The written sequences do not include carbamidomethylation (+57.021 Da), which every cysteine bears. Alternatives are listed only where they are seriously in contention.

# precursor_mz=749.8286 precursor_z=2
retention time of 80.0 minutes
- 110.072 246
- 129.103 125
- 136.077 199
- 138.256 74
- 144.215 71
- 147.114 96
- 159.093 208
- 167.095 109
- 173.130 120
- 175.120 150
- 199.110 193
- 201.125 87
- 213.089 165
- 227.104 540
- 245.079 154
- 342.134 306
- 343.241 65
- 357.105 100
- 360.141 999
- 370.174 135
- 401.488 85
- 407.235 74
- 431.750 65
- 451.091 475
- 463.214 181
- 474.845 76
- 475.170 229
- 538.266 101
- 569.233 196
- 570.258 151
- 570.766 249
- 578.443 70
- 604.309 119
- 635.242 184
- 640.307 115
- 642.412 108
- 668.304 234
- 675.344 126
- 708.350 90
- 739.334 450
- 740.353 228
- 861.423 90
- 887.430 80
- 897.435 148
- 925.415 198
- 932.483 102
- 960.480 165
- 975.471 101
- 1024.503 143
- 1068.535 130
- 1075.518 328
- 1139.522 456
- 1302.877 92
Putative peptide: HM[Oxidation]FHVAWVDPED
Chance of being right: 0.80
Alternatives: HMFH[Oxidation]VAWVDPED 0.10; H[Oxidation]MFHVAWVDPED 0.05
Ions assigned under the best match: immonium H at 110.072, immonium W at 159.093, PE-CO internal at 199.110, DP internal at 213.089, PE internal at 227.104, y(2)-H2O at 245.079, y(3)-H2O at 342.134, y(3) at 360.141, b(6)^2 at 370.174, b(7)^2 at 463.214, y(4) at 475.170, b(4) at 569.233, b(9)^2 at 570.258, a(5) at 640.307, b(5) at 668.304, b(6)-CH4SO at 675.344, b(6) at 739.334, b(7)-CH4SO at 861.423, b(7) at 925.415, b(8) at 1024.503, b(9)-CH4SO at 1075.518, b(9) at 1139.522

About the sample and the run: Origin (species): Homo sapiens. Sample conditions: material: RNA pull-down eluate; treatment: bait: biotinylated antisense HILPS RNA (control). Protease: trypsin. The mass spectrometer used was Q Exactive, with HCD as the fragmentation method.